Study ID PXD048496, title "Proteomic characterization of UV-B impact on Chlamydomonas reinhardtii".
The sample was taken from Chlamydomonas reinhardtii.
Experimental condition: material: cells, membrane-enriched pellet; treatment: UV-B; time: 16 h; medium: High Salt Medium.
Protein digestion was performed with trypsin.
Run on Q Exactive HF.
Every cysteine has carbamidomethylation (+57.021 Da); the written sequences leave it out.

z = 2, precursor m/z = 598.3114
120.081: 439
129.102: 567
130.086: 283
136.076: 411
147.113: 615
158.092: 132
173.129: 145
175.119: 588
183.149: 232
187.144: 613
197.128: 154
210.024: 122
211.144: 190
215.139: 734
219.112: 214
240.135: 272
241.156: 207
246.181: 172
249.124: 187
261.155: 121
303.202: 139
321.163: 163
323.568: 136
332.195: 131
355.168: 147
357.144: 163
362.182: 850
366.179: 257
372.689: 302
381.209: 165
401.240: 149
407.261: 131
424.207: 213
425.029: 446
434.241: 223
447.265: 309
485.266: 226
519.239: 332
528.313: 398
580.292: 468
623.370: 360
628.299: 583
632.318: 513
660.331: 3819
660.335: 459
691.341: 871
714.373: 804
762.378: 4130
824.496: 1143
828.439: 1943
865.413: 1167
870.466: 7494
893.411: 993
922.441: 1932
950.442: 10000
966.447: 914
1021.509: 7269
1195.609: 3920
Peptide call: (+27.99)-YRELTAMGVK - 75%; else something unlisted - 25%
Observed mass: 1194.608 Da
Peak annotations: {"147.113": "y1 +K", "246.181": "y2 +V", "303.202": "y3 +G", "434.241": "y4 +M", "691.341": "b5", "762.378": "b6 +A", "893.411": "b7 +M", "950.442": "b8 +G", "129.102": "y1-H2O", "130.086": "y1-NH3", "372.689": "b6-H2O 2+", "922.441": "a8", "1195.609": "p", "136.076": "immonium Y"}